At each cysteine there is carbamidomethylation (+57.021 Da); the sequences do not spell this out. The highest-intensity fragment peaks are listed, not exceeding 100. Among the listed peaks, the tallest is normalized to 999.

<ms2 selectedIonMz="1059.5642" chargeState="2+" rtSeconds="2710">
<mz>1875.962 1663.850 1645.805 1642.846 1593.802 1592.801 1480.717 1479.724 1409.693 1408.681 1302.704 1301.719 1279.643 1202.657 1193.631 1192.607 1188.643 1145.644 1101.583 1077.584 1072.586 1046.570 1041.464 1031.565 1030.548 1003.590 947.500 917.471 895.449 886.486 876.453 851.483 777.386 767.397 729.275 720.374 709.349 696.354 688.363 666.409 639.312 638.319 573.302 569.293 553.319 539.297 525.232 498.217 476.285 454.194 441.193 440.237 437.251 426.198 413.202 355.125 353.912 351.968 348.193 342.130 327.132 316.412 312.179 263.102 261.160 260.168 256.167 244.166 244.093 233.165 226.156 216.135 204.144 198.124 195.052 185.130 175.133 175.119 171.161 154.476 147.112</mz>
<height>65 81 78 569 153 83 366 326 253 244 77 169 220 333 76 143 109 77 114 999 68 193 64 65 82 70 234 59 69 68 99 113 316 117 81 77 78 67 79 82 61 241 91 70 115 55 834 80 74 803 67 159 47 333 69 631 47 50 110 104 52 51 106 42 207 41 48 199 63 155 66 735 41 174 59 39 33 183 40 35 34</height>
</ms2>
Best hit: FLSKPDEVGVVAVGFSGGQPK
How sure: 0.99
Calculated monoisotopic mass: 2117.1157 Da
Precursor mass error: -0.9 ppm
Bond coverage: 15 of 20
Protein match: Arginase (FUG_LOCUS562260, A0A2H3H1L9)
Protein positions: 10-30
Organism: Gibberella zeae
Neutral mass: 2117.114 Da
Order not shown by the fragments: F1-L2, P5-D6, S16-Q19
Fragment annotation: 147.112 (y1); 244.166 (y2); 573.302 (y6); 720.374 (y7); 777.386 (y8); 876.453 (y9); 947.500 (y10); 1046.570 (y11); 1145.644 (y12); 1202.657 (y13); 1301.719 (y14); 1642.846 (y17); 261.160 (b2); 348.193 (b3); 476.285 (b4); 688.363 (b6); 1072.586 (b10); 226.156 (y2-H2O); 233.165 (a2); 256.167 (VGV internal); 342.130 (PDE internal); 498.217 (PDEVG internal)

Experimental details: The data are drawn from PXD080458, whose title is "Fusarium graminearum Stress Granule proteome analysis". The sample was prepared from Fusarium graminearum. The study characterises heat shock-induced stress granule-like structures in the wheat pathogen Fusarium graminearum, using purification followed by RNA-seq and proteomics. Proteins in the stress granule-enriched fraction were compared with whole-cell lysate under heat shock to find putative stress granule components, such as the mRNA export factor FgYra1. Experimental condition: extract: stress granule-enriched fraction. The sample was digested using trypsin. Acquired on Q Exactive.